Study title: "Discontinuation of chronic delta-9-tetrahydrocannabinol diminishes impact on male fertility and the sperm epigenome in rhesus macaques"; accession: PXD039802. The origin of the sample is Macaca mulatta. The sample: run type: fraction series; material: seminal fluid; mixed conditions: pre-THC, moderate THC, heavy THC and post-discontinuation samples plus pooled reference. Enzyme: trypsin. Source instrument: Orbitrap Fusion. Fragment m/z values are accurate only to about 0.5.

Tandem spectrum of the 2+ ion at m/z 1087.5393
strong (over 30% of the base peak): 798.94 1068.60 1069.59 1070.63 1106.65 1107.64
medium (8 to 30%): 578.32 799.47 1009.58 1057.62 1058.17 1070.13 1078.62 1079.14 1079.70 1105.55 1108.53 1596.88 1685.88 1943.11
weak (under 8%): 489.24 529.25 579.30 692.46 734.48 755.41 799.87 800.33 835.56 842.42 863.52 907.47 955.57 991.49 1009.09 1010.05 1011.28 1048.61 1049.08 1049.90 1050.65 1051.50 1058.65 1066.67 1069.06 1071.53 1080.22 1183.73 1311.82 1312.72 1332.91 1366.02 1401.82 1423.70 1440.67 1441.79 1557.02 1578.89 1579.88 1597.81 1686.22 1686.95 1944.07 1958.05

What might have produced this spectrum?
(+304.21)-SADREQDLLSHEQEGR
Probability: 0.99

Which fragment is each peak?
489.24 is y4, 578.32 is b3, 579.30 is b3 13C, 734.48 is b4, 755.41 is y6, 798.94 is y13(2+), 835.56 is a5, 842.42 is y7, 863.52 is b5, 955.57 is y8, 991.49 is b6, 1050.65 is y9-18, 1068.60 is y9, 1106.65 is b7, 1107.64 is b7 13C, 1183.73 is y10, 1311.82 is y11, 1312.72 is y11 13C, 1332.91 is b9, 1401.82 is b10-18, 1423.70 is y12-17, 1440.67 is y12, 1441.79 is y12 13C, 1557.02 is b11, 1578.89 is y13-18, 1579.88 is y13-17, 1596.88 is y13, 1597.81 is y13 13C, 1685.88 is b12, 1943.11 is b14, 1944.07 is b14 13C

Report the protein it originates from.
Semenogelin-2 (SEMG2, Q95196), residues 654 to 669; number of other genes with the same peptide: 1.

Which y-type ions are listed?
y4, y6, y7, y8, y9, y10, y11, y12 and y13.